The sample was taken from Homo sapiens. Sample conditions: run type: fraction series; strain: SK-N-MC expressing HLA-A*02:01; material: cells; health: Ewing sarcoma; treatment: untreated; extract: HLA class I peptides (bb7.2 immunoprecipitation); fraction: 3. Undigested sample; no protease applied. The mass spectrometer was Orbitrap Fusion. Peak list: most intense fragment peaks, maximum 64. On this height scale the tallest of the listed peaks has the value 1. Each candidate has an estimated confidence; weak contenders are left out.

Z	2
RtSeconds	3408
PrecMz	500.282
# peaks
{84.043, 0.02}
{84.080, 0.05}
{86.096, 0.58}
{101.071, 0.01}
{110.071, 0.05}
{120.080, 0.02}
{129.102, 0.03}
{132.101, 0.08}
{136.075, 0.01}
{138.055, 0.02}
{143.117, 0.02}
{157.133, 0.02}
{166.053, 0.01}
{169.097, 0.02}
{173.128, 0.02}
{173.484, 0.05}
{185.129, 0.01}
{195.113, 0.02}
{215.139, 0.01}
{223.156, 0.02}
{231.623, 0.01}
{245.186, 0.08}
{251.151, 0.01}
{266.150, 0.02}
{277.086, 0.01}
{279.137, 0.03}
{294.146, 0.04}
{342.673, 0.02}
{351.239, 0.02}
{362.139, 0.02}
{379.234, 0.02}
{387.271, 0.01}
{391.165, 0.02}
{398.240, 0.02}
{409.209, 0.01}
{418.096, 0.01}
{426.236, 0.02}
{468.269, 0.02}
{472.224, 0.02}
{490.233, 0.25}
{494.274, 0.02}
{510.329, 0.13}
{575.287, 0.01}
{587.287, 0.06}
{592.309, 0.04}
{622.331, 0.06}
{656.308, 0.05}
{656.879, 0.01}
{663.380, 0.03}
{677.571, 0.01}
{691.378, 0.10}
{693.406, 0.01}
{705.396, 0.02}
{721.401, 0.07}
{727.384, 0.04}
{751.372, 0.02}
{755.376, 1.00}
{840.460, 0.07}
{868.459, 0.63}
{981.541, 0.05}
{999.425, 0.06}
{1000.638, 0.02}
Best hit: KM(ox)DVPPAIL
Confidence: confident
PTMs: oxidation on M2; Chemical formula: C45H78N10O13S; Bond coverage: 6 of 8; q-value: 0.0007; Protein match: Bifunctional 3'-5' exonuclease/ATP-dependent helicase WRN (WRN, Q14191); Position in protein: 1170-1178; Species: Homo sapiens
Fragment ions: [(132.101, "y1 +L"), (245.186, "y2 +I"), (510.329, "y5 +PPA"), (391.165, "b3 +KM(ox)D"), (490.233, "b4 +V"), (587.287, "b5 +P"), (294.146, "b5++"), (342.673, "b6++ +P"), (755.376, "b7 +A"), (868.459, "b8 +I"), (426.236, "b4-CH4SO"), (472.224, "b4-H2O"), (691.378, "b7-CH4SO"), (727.384, "a7"), (840.460, "a8"), (157.133, "int(AI-CO)"), (169.097, "int(PA)"), (185.129, "int(AI)"), (195.113, "int(PP)"), (266.150, "int(PPA)"), (362.139, "int(M(ox)DV)"), (379.234, "int(PPAI)"), (409.209, "int(DVPP)"), (84.080, "imm. K-NH3"), (86.096, "imm. L/I")]